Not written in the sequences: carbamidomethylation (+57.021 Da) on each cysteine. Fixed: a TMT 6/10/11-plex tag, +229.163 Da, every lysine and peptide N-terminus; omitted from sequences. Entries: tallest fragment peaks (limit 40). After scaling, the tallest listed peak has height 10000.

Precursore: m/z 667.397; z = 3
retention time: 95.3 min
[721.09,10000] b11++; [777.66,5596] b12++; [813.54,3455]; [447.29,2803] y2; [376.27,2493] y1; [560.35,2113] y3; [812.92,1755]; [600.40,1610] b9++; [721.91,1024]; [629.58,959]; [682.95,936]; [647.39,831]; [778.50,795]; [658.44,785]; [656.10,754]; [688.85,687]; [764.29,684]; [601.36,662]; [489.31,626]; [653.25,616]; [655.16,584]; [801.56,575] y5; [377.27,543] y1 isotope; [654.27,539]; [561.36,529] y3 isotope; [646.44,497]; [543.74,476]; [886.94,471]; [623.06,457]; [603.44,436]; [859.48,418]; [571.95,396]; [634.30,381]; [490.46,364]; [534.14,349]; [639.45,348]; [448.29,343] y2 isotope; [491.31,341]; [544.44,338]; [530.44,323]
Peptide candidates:
#1 EAALSQEQIQILAK (prob. 90%)
PTMs: only the fixed ones | Calculated mass: 1999.1719 Da | Bonds covered: 4 of 13 | Species: Homo sapiens | Measured neutral mass: 1999.169 Da

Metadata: Organism(s): Homo sapiens. Conditions of this sample: fraction: 5. Enzymatic digestion was performed using trypsin. Spectra were acquired by CID fragmentation; the instrument was Orbitrap Fusion Lumos. The fragment scans are low resolution (about ±0.5 m/z).